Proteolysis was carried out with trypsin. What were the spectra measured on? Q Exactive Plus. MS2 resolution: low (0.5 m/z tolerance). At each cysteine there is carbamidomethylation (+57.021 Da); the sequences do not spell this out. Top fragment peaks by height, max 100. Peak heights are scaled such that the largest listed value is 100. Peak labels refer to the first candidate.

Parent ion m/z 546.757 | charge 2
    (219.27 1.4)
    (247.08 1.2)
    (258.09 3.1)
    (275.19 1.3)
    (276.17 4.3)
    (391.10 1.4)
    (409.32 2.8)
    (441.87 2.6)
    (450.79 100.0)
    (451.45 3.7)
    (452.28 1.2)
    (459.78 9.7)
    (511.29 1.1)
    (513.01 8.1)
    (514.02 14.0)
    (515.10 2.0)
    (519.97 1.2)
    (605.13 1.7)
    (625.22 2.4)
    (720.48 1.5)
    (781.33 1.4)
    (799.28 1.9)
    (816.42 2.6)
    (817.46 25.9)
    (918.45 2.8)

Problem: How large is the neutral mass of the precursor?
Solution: 1091.499 Da, where the mass equals 2 times (m/z − 1.00728).

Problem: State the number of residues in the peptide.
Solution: A total of 10 residues.

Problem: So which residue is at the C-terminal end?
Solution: Lysine (K)

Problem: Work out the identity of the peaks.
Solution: y8-H2O++ at 450.79, y7 or b8 at 817.46, y8++ at 459.78, y7++ at 409.32

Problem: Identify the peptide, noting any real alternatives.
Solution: {"SSTPDTIDEK": "99%"}

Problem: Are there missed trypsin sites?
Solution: No.